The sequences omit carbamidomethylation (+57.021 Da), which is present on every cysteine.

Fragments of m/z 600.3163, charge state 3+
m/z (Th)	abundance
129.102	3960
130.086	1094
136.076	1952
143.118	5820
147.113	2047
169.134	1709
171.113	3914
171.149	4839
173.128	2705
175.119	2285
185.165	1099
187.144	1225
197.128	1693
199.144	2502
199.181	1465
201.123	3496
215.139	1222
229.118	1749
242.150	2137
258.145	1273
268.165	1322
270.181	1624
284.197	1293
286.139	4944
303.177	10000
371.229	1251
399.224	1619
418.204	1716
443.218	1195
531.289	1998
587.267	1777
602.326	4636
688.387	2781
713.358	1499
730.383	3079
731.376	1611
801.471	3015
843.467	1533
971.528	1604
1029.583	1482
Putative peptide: LTDEQIQGALQALDQR
P(correct): 99%
Modifications: none; Formula: C75H127N23O28; Monoisotopic mass: 1797.9221 Da; Explained intensity: 37%; Cleavages seen: 10 of 15; Protein: Peptidyl-prolyl cis-trans isomerase (fkpA, B6EPR0); Location: 101-116; Observed mass: 1797.927 Da
Annotated peaks: y1 at 175.119 | y2 at 303.177 | y3 at 418.204 | y4 at 531.289 | y5 at 602.326 | y6 at 730.383 | y7 at 843.467 | y9 at 971.528 | b2 at 215.139 | b5 at 587.267 | y6-NH3 at 713.358 | b2-H2O at 197.128 | a2 at 187.144 | internal GAL at 242.150

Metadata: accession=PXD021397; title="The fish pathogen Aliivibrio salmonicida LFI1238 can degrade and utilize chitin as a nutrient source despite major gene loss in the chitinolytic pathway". Origin (species): Aliivibrio salmonicida LFI1238. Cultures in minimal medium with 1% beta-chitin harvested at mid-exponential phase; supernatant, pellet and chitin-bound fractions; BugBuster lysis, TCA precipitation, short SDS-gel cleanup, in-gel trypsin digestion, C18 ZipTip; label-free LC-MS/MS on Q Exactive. Sample conditions: strain: LFI1238; medium: minimal medium with 1% beta-chitin as sole carbon source; time: mid-exponential phase. The proteins underwent trypsin digestion. Instrument: Q Exactive, HCD.